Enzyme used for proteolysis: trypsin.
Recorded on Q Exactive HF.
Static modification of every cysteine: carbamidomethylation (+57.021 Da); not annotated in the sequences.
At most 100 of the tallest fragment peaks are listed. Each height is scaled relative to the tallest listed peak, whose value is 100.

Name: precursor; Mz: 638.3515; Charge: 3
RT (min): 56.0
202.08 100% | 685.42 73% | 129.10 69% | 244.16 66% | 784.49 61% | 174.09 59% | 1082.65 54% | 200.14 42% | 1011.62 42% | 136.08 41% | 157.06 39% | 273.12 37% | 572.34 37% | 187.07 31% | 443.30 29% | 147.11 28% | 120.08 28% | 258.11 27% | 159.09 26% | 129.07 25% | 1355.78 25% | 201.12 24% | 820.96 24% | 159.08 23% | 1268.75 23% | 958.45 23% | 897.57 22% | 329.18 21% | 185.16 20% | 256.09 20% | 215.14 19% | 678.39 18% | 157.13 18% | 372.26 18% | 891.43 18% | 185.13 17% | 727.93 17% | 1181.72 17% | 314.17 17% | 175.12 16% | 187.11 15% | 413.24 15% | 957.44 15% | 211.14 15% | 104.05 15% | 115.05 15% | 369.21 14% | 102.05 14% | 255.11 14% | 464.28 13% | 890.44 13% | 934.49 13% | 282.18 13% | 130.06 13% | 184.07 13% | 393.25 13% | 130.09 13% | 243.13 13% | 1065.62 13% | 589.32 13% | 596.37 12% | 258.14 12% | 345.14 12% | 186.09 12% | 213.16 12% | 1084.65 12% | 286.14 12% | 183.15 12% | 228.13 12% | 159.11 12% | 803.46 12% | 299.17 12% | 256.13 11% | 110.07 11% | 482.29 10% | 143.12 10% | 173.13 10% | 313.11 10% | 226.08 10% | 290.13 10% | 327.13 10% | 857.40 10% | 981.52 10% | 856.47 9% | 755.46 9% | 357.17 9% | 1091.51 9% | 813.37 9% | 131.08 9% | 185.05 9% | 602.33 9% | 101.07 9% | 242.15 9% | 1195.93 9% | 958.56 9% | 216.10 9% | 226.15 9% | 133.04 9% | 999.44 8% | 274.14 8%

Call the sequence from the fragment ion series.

Precursor m/z 638.3515 at 3+ works out to 1912.033 Da neutral mass.

With water plus a proton (19.018) as the starting point, the y ladder from the C-terminus reads:
y1 147.11: +128.09 = K
y2 244.16: +97.05 = P
y3 372.26: +128.10 = K
y4 443.30: +71.04 = A
y5 572.34: +129.04 = E
y6 685.42: +113.08 = L/I
y7 784.49: +99.07 = V
y8 897.57: +113.08 = L/I
y9 1011.62: +114.05 = N
y10 1082.65: +71.03 = A
y11 1181.72: +99.07 = V
y12 1268.75: +87.03 = S
y13 1355.78: +87.03 = S
Gap between the last y ion and the whole peptide (MH+): 557.26 = an unassigned stretch

b ladder, starting at 1.007 for a proton, read from the N-terminus:
b2 202.08: +201.07 = tentatively N + S, order unknown
b3 273.12: +71.04 = A

Between the cleavages of b 273.12 and y 1355.78, by the precursor mass: 285.15 = tentatively E + R, or V + W, order unknown

The steps fix (201.07 Da)A(285.15 Da)SSVANLVLEAKPK, where a mass stands for residues that they leave open. Mass does not tell L from I, so L stands for either.

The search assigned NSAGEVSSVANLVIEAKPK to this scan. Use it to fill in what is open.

NS weighs 201.075, for the gap of 201.07.
GEV weighs 285.132, for the gap of 285.15.
The whole peptide comes to 1912.027 Da, against 1912.033 measured.

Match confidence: 0.99
Peak labels: int AG-CO (101.07); immonium E (102.05); int AG (129.07); y1-H2O (129.10); y1-NH3 (130.09); int SA-CO (131.08); y1 (147.11); int SA (159.08); int VS-CO (159.11); a2 (174.09); b2-H2O (184.07); b2-NH3 (185.05); int LV-CO (185.16); int AN (186.09); int GE (187.07); int VS (187.11); int AK (200.14); b2 (202.08); int LV (213.16); int IE-CO (215.14); int SAG (216.10); y2-H2O (226.15); int NL (228.13); int IE (243.13); y2 (244.16); b3-H2O (255.11); b3-NH3 (256.09); int VSS-H2O (256.13); int AGE (258.11); int SVA (258.14); b3 (273.12); int VSS (274.14); int GEV (286.14); int ANL (299.17); b4-NH3 (313.11); int IEA (314.17); int EAK (329.18); int SAGE (345.14); int AGEV (357.17); y3 (372.26); int VIEA (413.24); y4 (443.30); y5 (572.34); y13^2 (678.39); y6 (685.42); y14^2 (727.93); y7 (784.49); b9-H2O (813.37); y16^2 (820.96); y17^2 (856.47); y8 (897.57); b11-NH3 (999.44); y9 (1011.62); y10-NH3 (1065.62); y10 (1082.65); y11 (1181.72); y12 (1268.75); y13 (1355.78)